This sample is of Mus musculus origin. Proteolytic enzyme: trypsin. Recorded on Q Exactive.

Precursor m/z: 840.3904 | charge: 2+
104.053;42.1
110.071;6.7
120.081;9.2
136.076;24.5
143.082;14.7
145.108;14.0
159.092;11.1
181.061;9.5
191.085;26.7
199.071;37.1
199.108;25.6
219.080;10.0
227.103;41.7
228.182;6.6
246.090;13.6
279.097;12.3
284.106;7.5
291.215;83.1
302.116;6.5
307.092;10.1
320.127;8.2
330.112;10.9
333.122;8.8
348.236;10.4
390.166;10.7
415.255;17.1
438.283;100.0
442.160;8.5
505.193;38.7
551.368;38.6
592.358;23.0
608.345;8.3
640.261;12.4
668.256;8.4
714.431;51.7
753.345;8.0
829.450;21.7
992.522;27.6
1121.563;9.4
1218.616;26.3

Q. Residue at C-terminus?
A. It is lysine (K).

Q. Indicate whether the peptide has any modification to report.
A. Yes, modified as follows: acetylation on the N-terminus and an iTRAQ 4-plex tag on K12.

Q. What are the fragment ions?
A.
y2	438.283
y1	291.215
y4	714.431
immonium M	104.053
int. PE	227.103
int. PEYD	505.193
y3	551.368
b2-H2O	199.071
y6	992.522
int. SM-CO	191.085
y8	1218.616
int. PE-CO	199.108
immonium Y	136.076
y5	829.450
tag ion	145.108
int. MN	246.090
int. YD	279.097
b3-H2O	330.112
int. PEY	390.166
int. SM	219.080
y7	1121.563
immonium F	120.081
int. SMN	333.122
int. YDY	442.160
int. PEYDY	668.256
a3	320.127

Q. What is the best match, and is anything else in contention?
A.
1. [Acetyl]-SSMNPEYDYLFK[iTRAQ4plex] (firm, 99%)

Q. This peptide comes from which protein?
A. Ras-related protein Rab-1A (Rab1a, P62821), residues 2 to 13.

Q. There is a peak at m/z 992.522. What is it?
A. At m/z 992.522 the ion is y6, which denotes the last 6 residues (YDYLFK), charge 1+.

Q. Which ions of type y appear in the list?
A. y1, y2, y3, y4, y5, y6, y7 and y8.